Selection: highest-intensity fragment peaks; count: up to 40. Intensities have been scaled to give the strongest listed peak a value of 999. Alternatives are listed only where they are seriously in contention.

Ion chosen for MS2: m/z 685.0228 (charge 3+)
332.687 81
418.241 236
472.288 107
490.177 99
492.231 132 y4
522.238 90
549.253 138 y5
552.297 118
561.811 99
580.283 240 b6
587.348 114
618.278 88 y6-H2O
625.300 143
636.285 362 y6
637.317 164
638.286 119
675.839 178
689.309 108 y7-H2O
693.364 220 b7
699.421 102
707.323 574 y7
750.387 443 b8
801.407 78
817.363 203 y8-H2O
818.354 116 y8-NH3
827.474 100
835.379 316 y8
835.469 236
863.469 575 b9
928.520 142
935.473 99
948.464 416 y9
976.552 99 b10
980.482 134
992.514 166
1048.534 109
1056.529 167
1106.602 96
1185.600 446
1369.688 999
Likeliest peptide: HKGDAAIGILELQASGTEDK (0.99)
Chemical formula: C87H145N25O32; Mass error: -1.1 ppm; Cleavages seen: 11 of 19; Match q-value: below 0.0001; Measured neutral mass: 2052.047 Da

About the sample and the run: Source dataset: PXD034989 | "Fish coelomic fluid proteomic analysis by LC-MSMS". The proteins were cleaved with trypsin. Note that the instrument was timsTOF Pro.